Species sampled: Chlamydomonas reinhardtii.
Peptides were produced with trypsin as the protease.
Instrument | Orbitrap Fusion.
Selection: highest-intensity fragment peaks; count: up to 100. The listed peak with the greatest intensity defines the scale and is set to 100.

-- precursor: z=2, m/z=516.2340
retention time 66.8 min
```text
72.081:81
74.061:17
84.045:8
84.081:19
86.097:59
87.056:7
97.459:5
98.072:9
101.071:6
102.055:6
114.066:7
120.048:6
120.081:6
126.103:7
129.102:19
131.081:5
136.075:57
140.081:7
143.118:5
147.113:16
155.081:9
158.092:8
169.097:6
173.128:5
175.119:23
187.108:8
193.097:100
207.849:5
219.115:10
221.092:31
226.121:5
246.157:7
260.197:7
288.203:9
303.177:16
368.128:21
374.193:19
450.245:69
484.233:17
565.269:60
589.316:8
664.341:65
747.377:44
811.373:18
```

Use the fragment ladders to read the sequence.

Precursor m/z = 516.2340, charge = 2+, neutral mass = 1030.453 Da.

Reading from the C-terminal end, the y series starts at water plus a proton (19.018):
y1 175.119: +156.101 = R
y2 246.157: +71.038 = A
y3 303.177: +57.020 = G
y4 450.245: +147.068 = F
y5 565.269: +115.024 = D
y6 664.341: +99.072 = V
y7 811.373: +147.032 = M(+15.99)
MH+ exceeds the last y ion by 220.09, corresponding to a gap that may be G + Y (this step gives no order)

In the b series, reading runs from the N-terminus and begins at a proton (1.007):
b2 221.092: +220.085 = a gap that may be G + Y (this step gives no order)
b3 368.128: +147.036 = M(+15.99)

That gives (220.085 Da)M[+15.9949]VDFGAR; these steps do not settle the rest.

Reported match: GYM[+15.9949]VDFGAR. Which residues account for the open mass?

GY accounts for the 220.085 gap (calc. 220.085).
Whole peptide: calculated 1030.454 Da, measured 1030.453.

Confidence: confident
What each peak is: [(72.08, "immonium V"), (120.08, "immonium F"), (136.08, "immonium Y"), (158.09, "y1-NH3"), (175.12, "y1"), (193.10, "a2"), (221.09, "b2"), (246.16, "y2"), (303.18, "y3"), (368.13, "b3"), (450.25, "y4"), (484.23, "p-CH4SO++"), (565.27, "y5"), (664.34, "y6"), (747.38, "y7-CH4SO"), (811.37, "y7")]